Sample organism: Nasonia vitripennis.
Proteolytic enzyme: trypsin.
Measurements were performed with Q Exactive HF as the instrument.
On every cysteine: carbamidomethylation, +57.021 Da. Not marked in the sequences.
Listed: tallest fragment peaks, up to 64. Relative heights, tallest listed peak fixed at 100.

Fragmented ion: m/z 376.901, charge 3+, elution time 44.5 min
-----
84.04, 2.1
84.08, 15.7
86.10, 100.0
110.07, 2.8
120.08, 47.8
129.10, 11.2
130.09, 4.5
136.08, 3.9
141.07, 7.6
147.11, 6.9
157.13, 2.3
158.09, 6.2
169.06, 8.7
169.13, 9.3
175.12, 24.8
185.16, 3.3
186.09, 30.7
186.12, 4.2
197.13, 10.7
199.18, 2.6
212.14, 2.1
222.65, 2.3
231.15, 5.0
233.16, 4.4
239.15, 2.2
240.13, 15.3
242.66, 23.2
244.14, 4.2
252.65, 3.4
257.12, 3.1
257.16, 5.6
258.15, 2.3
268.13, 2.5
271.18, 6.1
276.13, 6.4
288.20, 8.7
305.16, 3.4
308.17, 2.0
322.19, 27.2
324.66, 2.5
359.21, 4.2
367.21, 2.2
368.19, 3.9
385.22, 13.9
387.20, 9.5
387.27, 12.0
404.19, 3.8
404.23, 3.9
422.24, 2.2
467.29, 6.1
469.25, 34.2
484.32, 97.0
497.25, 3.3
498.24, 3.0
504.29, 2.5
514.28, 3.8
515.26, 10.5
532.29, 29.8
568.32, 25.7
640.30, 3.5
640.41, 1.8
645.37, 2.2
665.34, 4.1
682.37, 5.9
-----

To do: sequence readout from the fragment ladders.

Precursor record: m/z 376.901 | charge 3+ | neutral mass 1127.681 Da.

y series, reading in from the C-terminus, initial value water plus a proton (19.018):
y1 175.12: +156.10 = R
y2 288.20: +113.08 = L/I
y3 387.27: +99.07 = V
y4 484.32: +97.05 = P
Between the last y ion and the whole peptide (MH+): 644.37 = a gap, not read here

b series, N-terminal residue first, counted from a proton (1.007):
b2 257.16: +256.15 = maybe K + Q; order not shown
b3 385.22: +128.06 = Q
b4 532.29: +147.07 = F
b5 645.37: +113.08 = L/I

From these steps alone: <gap 256.15>QFLPVLR. L is written for L/I.

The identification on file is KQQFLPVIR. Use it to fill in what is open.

256.15 Da is KQ, whose residues add up to 256.154.
Its calculated mass is 1127.682 Da, and the precursor gives 1127.681.

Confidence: almost certain
Identified fragments: 175.12: y1 +R; 288.20: y2 +I; 387.27: y3 +V; 484.32: y4 +P; 242.66: y4 2+; 257.16: b2 +KQ; 385.22: b3 +Q; 532.29: b4 +F; 645.37: b5 +L; 158.09: y1-NH3; 271.18: y2-NH3; 467.29: y4-NH3; 239.15: b2-H2O; 240.13: b2-NH3; 120.08: b2-H2O 2+; 367.21: b3-H2O; 368.19: b3-NH3; 514.28: b4-H2O; 515.26: b4-NH3; 504.29: a4; 169.13: int. PV-CO; 197.13: int. PV; 257.12: int. QQ; 276.13: int. QF; 84.04: imm(Q-NH3); 84.08: imm(K-NH3); 86.10: imm(L/I)